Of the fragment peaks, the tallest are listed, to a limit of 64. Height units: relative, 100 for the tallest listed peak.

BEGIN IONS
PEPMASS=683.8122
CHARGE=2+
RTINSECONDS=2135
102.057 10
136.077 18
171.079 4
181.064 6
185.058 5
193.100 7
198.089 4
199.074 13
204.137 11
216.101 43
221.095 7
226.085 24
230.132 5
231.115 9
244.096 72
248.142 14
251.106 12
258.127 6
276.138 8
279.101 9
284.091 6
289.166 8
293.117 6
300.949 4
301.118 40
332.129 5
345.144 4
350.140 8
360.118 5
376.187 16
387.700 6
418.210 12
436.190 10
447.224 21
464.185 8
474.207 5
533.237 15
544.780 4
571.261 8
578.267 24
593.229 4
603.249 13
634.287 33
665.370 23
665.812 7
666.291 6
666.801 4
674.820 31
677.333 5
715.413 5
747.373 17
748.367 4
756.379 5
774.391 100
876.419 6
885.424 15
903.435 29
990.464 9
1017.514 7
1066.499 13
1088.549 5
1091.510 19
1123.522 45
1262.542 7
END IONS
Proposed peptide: NEGYEPVMAGDGK (high)
Modified residues: none
Elemental formula: C57H87N15O22S
Theoretical neutral mass: 1365.5871 Da
Matched intensity: 62%
Backbone bonds with an ion: 9 of 12
Protein: Response regulator transcription factor (KII88_02660, A0AB35FYC8)
Protein positions: 22-34
Measured neutral mass: 1365.610 Da
Order taken from the database: N1-E2, G10-D11, G12-K13
Peak assignments: 102.057 is E immonium, 136.077 is Y immonium, 193.100 is int. GY-CO, 204.137 is y2, 216.101 is a2, 221.095 is int. GY, 226.085 is b2-H2O, 244.096 is b2, 284.091 is b3-NH3, 293.117 is int. YE, 301.118 is b3, 332.129 is int. EGY-H2O, 350.140 is int. EGY, 376.187 is y4, 387.700 is y8++, 436.190 is a4, 447.224 is y5, 464.185 is b4, 571.261 is int. PVMAGD, 578.267 is y6, 593.229 is b5, 677.333 is y7, 756.379 is y8-H2O, 774.391 is y8, 885.424 is y9-H2O, 903.435 is y9, 1066.499 is y10, 1123.522 is y11

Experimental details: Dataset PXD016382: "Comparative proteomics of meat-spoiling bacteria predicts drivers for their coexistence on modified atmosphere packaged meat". The sample: material: bacterial cells; medium: meat simulation medium; time: exponential growth phase. Enzymatic digestion was performed using trypsin. Recorded with HCD fragmentation (instrument: Q Exactive HF-X).